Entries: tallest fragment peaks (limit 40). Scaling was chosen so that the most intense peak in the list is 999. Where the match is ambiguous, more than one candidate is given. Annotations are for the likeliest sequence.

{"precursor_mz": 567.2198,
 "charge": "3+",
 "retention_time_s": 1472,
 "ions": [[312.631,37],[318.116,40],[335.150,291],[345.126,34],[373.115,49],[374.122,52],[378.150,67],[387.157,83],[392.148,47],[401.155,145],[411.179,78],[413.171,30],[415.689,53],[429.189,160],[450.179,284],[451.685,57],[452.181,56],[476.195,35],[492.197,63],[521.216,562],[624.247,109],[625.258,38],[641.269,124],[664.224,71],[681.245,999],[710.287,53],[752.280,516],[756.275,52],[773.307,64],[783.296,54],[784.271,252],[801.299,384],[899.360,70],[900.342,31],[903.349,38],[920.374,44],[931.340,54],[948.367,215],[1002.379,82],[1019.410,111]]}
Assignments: {"y2": 335.150, "y3": 450.179, "y4": 521.216, "y5": 681.245, "y6": 752.280, "y7": 899.360, "b3": 429.189, "b5": 641.269, "b6": 801.299, "b6++": 401.155, "b7": 948.367, "b8": 1019.410, "y5-NH3": 664.224, "b3-H2O": 411.179, "b5-NH3": 624.247, "b6-H2O": 783.296, "b6-NH3": 784.271, "b6-H2O++": 392.148, "b7-NH3": 931.340, "b8-NH3": 1002.379, "a6": 773.307, "a7": 920.374, "internal-PDC[Carbamidomethyl]": 373.115}
Match: QYHPDC[Carbamidomethyl]FAC[Carbamidomethyl]ADC[Carbamidomethyl]R, near certain, 99%
Modifications: carbamidomethylation on C6, carbamidomethylation on C9 and carbamidomethylation on C12
Molecular formula: C69H98N22O23S3
Calculated monoisotopic mass: 1698.6337 Da
Precursor error: +2.3 ppm
Order taken from the database: Q1-H3, P4-D5, C12-R13

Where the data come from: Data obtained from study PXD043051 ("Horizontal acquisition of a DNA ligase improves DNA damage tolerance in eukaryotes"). Species sampled: Adineta vaga. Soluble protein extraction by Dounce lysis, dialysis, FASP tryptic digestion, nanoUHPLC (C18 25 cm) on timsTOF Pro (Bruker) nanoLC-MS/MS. Sample details: material: whole animal soluble protein extract. The digesting enzyme was trypsin. Instrument | timsTOF Pro.